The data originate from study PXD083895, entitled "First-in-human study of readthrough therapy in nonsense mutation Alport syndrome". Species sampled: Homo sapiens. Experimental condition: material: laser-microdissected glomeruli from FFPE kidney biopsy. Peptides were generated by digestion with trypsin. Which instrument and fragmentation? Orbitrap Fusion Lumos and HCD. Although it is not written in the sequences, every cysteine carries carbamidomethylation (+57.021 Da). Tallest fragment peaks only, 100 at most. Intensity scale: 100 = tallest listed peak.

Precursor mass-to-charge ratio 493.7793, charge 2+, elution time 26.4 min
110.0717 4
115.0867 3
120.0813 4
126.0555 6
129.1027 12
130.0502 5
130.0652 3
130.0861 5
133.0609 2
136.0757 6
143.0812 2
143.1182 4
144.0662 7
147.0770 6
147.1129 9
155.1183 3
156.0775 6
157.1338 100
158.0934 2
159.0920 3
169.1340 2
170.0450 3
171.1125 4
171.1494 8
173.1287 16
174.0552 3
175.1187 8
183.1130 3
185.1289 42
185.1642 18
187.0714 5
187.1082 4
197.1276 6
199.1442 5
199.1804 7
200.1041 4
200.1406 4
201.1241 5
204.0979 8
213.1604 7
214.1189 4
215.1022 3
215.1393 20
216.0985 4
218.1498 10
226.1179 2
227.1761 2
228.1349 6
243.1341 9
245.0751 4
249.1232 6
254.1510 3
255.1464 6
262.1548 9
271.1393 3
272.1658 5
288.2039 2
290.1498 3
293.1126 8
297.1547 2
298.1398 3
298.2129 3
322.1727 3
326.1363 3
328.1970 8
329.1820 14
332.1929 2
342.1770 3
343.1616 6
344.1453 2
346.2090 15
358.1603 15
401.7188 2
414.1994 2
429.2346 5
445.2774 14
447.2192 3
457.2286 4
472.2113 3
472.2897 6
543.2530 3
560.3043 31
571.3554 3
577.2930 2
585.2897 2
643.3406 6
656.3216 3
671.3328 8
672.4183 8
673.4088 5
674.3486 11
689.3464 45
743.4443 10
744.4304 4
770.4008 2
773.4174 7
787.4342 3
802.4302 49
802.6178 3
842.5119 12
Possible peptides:
  ALLEDVQAK - near certain, 99%
Monoisotopic mass: 985.5444 Da; Share of listed intensity explained: 59%; Cleavages seen: 7 of 8; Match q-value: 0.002; Taxon: Homo sapiens; Neutral mass: 985.544 Da; Order not fixed by the main ion series: A1-L2
Matched peaks: y1-H2O at 129.10, y1-NH3 at 130.09, y1 at 147.11, a2 at 157.13, b2 at 185.13, internal DV-CO at 187.11, internal LL-CO at 199.18, internal QA at 200.10, y2-H2O at 200.14, y2-NH3 at 201.12, internal DV at 215.10, internal LE-CO at 215.14, y2 at 218.15, internal LL at 227.18, internal VQ at 228.13, internal LE at 243.13, internal ED at 245.08, b3 at 298.21, internal EDV-H2O at 326.14, y3-H2O at 328.20, y3-NH3 at 329.18, internal DVQ at 343.16, internal EDV at 344.15, y3 at 346.21, internal LED at 358.16, y7++ at 401.72, internal DVQA at 414.20, y4 at 445.28, internal LEDV at 457.23, y5 at 560.30, y6-H2O at 671.33, y6 at 689.35, y7 at 802.43